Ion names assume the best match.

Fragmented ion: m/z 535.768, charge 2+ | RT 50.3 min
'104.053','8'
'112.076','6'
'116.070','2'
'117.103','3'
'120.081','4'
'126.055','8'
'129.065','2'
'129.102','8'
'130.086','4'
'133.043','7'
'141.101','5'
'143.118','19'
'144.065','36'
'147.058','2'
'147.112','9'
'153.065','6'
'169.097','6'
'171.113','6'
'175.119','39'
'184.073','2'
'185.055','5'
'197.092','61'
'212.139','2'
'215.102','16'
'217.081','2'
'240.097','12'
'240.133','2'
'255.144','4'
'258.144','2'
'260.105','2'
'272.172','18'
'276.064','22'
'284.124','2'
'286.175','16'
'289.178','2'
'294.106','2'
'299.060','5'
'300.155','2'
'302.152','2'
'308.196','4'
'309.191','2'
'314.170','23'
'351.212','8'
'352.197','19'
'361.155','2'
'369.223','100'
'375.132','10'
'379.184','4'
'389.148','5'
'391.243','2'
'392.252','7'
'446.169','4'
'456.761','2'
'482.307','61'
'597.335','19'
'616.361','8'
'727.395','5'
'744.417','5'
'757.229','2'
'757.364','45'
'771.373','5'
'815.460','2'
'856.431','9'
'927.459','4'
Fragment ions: 175.119 [y1 +R], 272.172 [y2 +P], 369.223 [y3 +P], 482.307 [y4 +I], 597.335 [y5 +D], 757.364 [y6 +C[Carbamidomethyl]], 379.184 [y6++], 856.431 [y7 +V], 144.065 [b1 +[Acetyl]-T], 215.102 [b2 +A], 314.170 [b3 +V], 255.144 [y2-NH3], 351.212 [y3-H2O], 352.197 [y3-NH3], 197.092 [b2-H2O], 116.070 [a1], 286.175 [a3], 143.118 [int. AV-CO], 171.113 [int. AV], 260.105 [int. VC[Carbamidomethyl]], 276.064 [int. C[Carbamidomethyl]D], 308.196 [int. IPP], 375.132 [int. VC[Carbamidomethyl]D], 389.148 [int. C[Carbamidomethyl]DI], 446.169 [int. AVC[Carbamidomethyl]D], 133.043 [imm. C(cam)]
Candidates:
* [Acetyl]-TAVC[Carbamidomethyl]DIPPR | 0.99
Modified residues: acetylation on the N-terminus and carbamidomethylation on C4
Molecular formula: C45H75N13O15S
Matched intensity: 78%
Residues whose order the peaks leave open: none

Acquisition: Organism of origin: Homo sapiens. Conditions of this sample: run type: fraction series; material: post-mortem brain tissue; clinical group: dementia; fraction: ERLIC fraction 08. The digest was prepared with trypsin. Precursor fragmentation: HCD.